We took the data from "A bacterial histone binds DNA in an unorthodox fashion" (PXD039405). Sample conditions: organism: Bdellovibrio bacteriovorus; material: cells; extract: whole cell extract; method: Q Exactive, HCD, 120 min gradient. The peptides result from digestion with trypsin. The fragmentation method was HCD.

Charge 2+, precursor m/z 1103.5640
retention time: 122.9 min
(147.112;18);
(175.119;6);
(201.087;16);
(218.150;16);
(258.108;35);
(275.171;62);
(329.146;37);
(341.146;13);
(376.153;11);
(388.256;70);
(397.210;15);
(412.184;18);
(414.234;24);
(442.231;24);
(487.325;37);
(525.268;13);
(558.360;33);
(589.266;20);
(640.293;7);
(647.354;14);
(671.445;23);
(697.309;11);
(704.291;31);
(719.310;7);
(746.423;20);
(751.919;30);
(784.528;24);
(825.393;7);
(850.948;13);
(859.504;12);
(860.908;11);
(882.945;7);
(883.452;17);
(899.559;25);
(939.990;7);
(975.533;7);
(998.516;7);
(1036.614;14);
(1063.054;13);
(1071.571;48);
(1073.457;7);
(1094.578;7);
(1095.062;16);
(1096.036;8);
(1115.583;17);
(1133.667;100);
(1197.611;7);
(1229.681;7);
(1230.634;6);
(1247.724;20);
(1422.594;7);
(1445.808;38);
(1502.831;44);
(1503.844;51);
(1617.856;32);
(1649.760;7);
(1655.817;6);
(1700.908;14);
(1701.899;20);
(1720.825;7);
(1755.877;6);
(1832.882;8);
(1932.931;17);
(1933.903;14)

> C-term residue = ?
Residue: lysine (K).

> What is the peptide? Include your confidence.
AGEALM[+15.9949]DGPTNPHDILAVLGAK (confidence 0.99)

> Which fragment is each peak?
147.112	y(1)
218.150	y(2)
275.171	y(3)
388.256	y(4)
487.325	y(5)
558.360	y(6)
671.445	y(7)
784.528	y(8)
899.559	y(9)
1036.614	y(10)
1133.667	y(11)
1445.808	y(14)
1502.831	y(15)
751.919	y(15)²⁺
1617.856	y(16)
882.945	y(17)²⁺
258.108	b(3)
329.146	b(4)
442.231	b(5)
589.266	b(6)
704.291	b(7)
1073.457	b(11)
1422.594	b(14)
850.948	y(17)-CH4SO²⁺
525.268	b(6)-CH4SO
640.293	b(7)-CH4SO
414.234	a(5)
201.087	int(EA)
376.153	int(LM[+15.9949]D)
647.354	int(PHDILA)
1503.844	y(15)+i

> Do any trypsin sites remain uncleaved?
Count: 0.